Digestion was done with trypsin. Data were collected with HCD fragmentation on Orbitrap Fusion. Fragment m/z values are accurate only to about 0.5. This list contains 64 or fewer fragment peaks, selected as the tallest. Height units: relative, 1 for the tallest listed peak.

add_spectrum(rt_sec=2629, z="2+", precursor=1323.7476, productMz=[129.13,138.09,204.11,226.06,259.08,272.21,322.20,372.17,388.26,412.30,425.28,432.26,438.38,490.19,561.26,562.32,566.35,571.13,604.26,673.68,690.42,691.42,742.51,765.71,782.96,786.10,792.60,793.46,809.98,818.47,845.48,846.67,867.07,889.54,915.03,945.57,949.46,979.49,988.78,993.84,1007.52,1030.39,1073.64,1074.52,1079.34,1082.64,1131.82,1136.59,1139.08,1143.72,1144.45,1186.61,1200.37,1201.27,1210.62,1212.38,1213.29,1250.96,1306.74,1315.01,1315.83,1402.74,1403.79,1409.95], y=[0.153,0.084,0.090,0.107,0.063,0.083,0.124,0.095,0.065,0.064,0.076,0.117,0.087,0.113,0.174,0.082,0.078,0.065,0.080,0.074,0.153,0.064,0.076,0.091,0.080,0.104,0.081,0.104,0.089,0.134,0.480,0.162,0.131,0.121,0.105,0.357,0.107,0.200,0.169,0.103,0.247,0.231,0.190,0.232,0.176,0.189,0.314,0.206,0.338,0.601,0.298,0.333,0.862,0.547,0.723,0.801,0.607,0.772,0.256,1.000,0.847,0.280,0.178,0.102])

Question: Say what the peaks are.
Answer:
  490.19 y4
  561.26 y5
  690.42 y6
  818.47 y7
  889.54 y8
  1210.62 y21^2
  438.38 b4
  1402.74 b12
  915.03 b16^2
  1079.34 b19^2
  1143.72 b20^2
  1200.37 b21^2
  1250.96 b22^2
  129.13 y1-H2O
  1315.01 parent-H2O^2
  562.32 y5 13C
  691.42 y6 13C
  1403.79 b12 13C

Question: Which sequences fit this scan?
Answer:
* VKPLLNSIRHEDELLAKEAELTK [confident]